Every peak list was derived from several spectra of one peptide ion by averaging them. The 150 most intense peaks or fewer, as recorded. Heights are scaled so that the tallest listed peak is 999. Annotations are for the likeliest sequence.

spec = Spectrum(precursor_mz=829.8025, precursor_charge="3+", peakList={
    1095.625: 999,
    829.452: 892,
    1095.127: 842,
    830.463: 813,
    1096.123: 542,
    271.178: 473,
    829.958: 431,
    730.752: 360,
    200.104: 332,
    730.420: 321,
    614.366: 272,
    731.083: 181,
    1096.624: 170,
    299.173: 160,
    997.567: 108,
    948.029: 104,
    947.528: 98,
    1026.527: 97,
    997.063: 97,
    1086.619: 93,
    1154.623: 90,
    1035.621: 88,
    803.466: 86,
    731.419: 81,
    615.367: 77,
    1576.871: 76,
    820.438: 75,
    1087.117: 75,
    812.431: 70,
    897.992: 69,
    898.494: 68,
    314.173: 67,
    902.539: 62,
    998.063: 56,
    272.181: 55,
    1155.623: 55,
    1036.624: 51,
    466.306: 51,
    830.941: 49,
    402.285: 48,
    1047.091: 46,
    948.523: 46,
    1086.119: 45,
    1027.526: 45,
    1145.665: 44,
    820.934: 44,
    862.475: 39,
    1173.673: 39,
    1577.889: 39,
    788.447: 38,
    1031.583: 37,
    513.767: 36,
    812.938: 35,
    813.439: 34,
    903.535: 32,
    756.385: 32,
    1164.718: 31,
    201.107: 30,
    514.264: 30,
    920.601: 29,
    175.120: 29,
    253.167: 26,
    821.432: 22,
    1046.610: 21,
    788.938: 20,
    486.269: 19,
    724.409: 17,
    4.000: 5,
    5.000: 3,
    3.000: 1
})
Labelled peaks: 402.285: y3 +RVK, 614.366: y5 +PD, 1026.527: y9, 513.767: y9(2+), 1154.623: y10 +K, 862.475: y15(2+), 897.992: y16(2+) +A, 947.528: y17(2+) +V, 997.063: y18(2+) +V, 1095.127: y20(2+) +PV, 730.420: y20(3+), 200.104: b2 +AQ, 299.173: b3 +V, 1086.119: y20-H2O(2+), 1086.619: y20-NH3(2+), 271.178: a3, 466.306: internal PVVVA, 201.107: b2 isotope, 272.181: a3 isotope, 514.264: y9(2+) isotope, 615.367: y5 isotope, 730.752: y20(3+) isotope, 731.083: y20(3+) 2nd isotope, 731.419: y20(3+) 3rd isotope, 898.494: y16(2+) isotope, 948.029: y17(2+) isotope, 948.523: y17(2+) 2nd isotope, 997.567: y18(2+) isotope, 998.063: y18(2+) 2nd isotope, 1027.526: y9 isotope, 1087.117: y20-NH3(2+) isotope, 1095.625: y20(2+) isotope, 1096.123: y20(2+) 2nd isotope, 1096.624: y20(2+) 3rd isotope, 1155.623: y10 isotope
Plausible peptides:
- AQVPVVVAVNKIDKPEADPDRVK: 99%
PTMs: none; Chemical formula: C110H187N31O34; Calculated mass: 2486.3857 Da; Matched intensity: 65%; Bond coverage: 10 of 22; Source protein: Translation initiation factor IF-2 (infB, P0A705); Protein positions: 489-511; Taxon: Escherichia coli; Order not shown by the fragments: A1-Q2, P4-V5, V9-D13, P15-D18, P19-D20, R21-K23

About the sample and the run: This sample is of Escherichia coli origin. The experiment used HCD for fragmentation.